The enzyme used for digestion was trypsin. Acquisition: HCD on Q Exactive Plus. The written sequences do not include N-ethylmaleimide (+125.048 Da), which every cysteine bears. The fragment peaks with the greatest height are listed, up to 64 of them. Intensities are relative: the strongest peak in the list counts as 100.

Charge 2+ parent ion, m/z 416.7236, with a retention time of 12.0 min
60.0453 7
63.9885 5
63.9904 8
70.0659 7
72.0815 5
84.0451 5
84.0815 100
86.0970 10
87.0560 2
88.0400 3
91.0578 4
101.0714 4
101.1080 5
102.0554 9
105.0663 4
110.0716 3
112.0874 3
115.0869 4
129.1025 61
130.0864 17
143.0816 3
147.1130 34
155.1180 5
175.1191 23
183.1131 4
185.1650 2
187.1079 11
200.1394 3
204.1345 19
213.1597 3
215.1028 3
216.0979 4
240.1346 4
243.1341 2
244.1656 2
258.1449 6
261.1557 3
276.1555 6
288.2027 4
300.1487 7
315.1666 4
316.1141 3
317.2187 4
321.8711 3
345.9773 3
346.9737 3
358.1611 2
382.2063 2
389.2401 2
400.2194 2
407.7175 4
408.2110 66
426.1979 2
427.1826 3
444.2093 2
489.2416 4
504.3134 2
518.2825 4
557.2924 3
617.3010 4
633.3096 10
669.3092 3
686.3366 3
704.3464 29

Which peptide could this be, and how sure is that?
KADELEK
Estimated confidence: 0.99
Could also be: none

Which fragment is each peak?
mz,ion
84.0815,immonium K-NH3
408.2110,prec-NH3(2+)
129.1025,y1-H2O
147.1130,y1
704.3464,y6
130.0864,y1-NH3
86.0970,immonium L/I
633.3096,y5
102.0554,immonium E
276.1555,y2
258.1449,y2-H2O
84.0451,immonium E-H2O
101.1080,a1
315.1666,b3
407.7175,prec-H2O(2+)
183.1131,b2-NH3
518.2825,y4
427.1826,b4-NH3
686.3366,b6
88.0400,immonium D
557.2924,b5
200.1394,b2
669.3092,b6-NH3
316.1141,internal-ADE
389.2401,y3
426.1979,b4-H2O
358.1611,internal-DEL
444.2093,b4

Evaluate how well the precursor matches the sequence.
Error in ppm: -1.4 (calculated m/z 416.7242).

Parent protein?
ATP-binding cassette sub-family F member 1 (Dmel\CG1703, Q9VYW4), residues 441 to 447.

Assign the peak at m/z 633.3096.
Ion y5 is the peak at m/z 633.3096: the last 5 residues (DELEK), charge 1+.

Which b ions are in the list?
b2, b3, b4, b5 and b6.